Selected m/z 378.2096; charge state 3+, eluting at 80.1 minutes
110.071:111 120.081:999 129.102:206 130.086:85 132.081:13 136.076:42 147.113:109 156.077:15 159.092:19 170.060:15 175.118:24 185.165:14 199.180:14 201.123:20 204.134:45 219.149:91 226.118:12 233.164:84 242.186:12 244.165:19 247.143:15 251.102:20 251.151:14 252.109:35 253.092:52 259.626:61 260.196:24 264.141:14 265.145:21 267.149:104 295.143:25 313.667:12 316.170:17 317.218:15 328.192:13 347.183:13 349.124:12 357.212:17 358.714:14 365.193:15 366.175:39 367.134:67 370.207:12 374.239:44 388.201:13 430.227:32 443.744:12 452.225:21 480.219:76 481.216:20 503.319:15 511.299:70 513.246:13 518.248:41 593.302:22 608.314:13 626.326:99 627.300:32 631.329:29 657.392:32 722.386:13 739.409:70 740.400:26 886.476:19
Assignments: 147.11 [y1] | 260.20 [y2] | 374.24 [y3] | 511.30 [y4] | 626.33 [y5] | 313.67 [y5++] | 739.41 [y6] | 370.21 [y6++] | 886.48 [y7] | 443.74 [y7++] | 247.14 [b2] | 129.10 [y1-H2O] | 130.09 [y1-NH3] | 242.19 [y2-H2O] | 357.21 [y3-NH3] | 722.39 [y6-NH3] | 219.15 [a2] | 252.11 [internal HN] | 253.09 [internal N[Deamidated]H] | 267.15 [internal FF-CO] | 295.14 [internal FF] | 365.19 [internal HNI] | 366.18 [internal IN[Deamidated]H] | 367.13 [internal N[Deamidated]HN] | 480.22 [internal IN[Deamidated]HN] | 513.25 [internal FIN[Deamidated]H] | 110.07 [immonium H] | 120.08 [immonium F]
Top candidate: VFFIN[Deamidated]HNIK 0.99
Theoretical neutral mass: 1131.6077 Da; Share of listed intensity explained: 74%; Backbone bonds with an ion: 7 of 8; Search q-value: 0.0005; Species: Mus musculus; Order not shown by the fragments: V1-F2

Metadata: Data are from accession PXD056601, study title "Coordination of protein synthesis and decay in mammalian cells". The biological material was derived from Mus musculus. For digestion, trypsin was used. Run on Orbitrap Exploris 480, fragmented with HCD.